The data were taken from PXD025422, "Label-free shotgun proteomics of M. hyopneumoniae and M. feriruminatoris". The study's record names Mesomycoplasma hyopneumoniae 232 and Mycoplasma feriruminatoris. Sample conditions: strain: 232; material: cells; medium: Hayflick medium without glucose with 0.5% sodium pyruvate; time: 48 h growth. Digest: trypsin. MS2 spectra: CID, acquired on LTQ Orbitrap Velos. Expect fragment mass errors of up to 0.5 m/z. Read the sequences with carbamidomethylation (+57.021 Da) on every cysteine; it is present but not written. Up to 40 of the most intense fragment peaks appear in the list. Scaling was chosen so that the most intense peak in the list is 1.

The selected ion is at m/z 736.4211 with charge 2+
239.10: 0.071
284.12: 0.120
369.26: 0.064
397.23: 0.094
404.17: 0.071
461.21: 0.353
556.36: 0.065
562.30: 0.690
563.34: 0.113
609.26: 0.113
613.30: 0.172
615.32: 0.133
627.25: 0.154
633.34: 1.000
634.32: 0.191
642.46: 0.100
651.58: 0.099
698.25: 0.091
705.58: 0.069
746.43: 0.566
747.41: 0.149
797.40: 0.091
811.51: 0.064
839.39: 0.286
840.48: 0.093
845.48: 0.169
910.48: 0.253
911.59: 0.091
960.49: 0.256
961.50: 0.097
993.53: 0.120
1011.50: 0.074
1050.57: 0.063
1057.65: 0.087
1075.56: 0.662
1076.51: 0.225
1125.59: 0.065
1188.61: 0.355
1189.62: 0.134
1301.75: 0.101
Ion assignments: 404.17 (y4), 461.21 (y5), 562.30 (y6), 633.34 (y7), 746.43 (y8), 845.48 (y9), 960.49 (y10), 1075.56 (y11), 1188.61 (y12), 1301.75 (y13), 651.58 (y13++), 284.12 (b3), 397.23 (b4), 627.25 (b6), 839.39 (b8), 910.48 (b9), 1011.50 (b10), 1125.59 (b12), 615.32 (y7-H2O), 642.46 (y13-H2O++), 609.26 (b6-H2O), 993.53 (b10-H2O), 1050.57 (b11-H2O), 369.26 (a4), 811.51 (a8), 563.34 (y6 iso1), 634.32 (y7 iso1), 747.41 (y8 iso1), 840.48 (b8 iso1), 911.59 (b9 iso1), 961.50 (y10 iso1), 1076.51 (y11 iso1), 1189.62 (y12 iso1)
Peptide matches:
* VAIIDDVLATGGTVK, 99%
Chemical formula: C65H114N16O22; Monoisotopic mass: 1470.8294 Da; Precursor mass error: -1.2 ppm; Share of listed intensity explained: 92%; Cleavages seen: 11 of 14; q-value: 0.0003; Species: Mesomycoplasma hyopneumoniae; Neutral mass: 1470.828 Da; Stretches of unproven order: V1-A2, T13-K15